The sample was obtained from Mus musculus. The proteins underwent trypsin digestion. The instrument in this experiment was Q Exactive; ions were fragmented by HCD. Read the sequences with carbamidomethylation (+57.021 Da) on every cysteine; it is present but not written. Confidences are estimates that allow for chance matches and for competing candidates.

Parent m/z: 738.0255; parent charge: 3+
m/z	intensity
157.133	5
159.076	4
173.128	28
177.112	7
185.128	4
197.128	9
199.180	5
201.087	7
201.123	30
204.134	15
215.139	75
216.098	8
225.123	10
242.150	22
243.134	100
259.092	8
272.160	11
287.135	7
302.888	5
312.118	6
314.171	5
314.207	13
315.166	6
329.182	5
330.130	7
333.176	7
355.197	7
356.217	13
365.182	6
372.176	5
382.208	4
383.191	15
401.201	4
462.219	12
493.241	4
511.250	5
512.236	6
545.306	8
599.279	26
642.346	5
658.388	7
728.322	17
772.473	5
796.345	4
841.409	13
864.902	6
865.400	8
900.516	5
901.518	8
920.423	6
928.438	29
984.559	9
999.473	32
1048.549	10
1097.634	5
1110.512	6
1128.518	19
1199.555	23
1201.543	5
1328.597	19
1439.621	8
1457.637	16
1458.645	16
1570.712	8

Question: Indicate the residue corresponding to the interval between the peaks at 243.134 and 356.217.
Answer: The step is 113.083; leucine or isoleucine (L/I) has residue mass 113.084 and matches it.

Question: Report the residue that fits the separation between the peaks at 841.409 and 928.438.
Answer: Gap 87.029: serine (S), residue mass 87.032.

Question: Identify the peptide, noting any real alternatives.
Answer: LELQSALEEAEASLEHEEGK
Confidence: almost certain

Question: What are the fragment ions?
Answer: 157.133 [int(AL-CO)] | 159.076 [int(SA)] | 185.128 [int(AL)] | 201.087 [int(EA)] | 204.134 [y2+] | 215.139 [a2+] | 216.098 [int(QS)] | 225.123 [b2-H2O+] | 242.150 [int(LQ)] | 243.134 [b2+] | 259.092 [int(EE)] | 272.160 [int(SAL)] | 287.135 [int(QSA)] | 312.118 [int(EEA-H2O)] | 314.171 [int(ALE)] | 315.166 [y3-H2O+] | 329.182 [int(LQS)] | 330.130 [int(EEA)] | 333.176 [y3+] | 356.217 [b3+] | 372.176 [int(LEE)] | 401.201 [int(SALE)] | 462.219 [y4+] | 599.279 [y5+] | 642.346 [b6+] | 728.322 [y6+] | 841.409 [y7+] | 864.902 [y16++] | 865.400 [y16++ 13C] | 920.423 [y17-NH3++] | 928.438 [y8+] | 999.473 [y9+] | 1110.512 [y10-H2O+] | 1128.518 [y10+] | 1199.555 [y11+] | 1328.597 [y12+] | 1439.621 [y13-H2O+] | 1457.637 [y13+] | 1458.645 [y13+ 13C] | 1570.712 [y14+]
Probably co-isolated: TVLIM[Oxidation]ELINNVAK/2 at m/z 737.42, with 201.123 [b2+] | 314.207 [b3+] | 545.306 [y5+] | 658.388 [y6+] | 900.516 [y8+]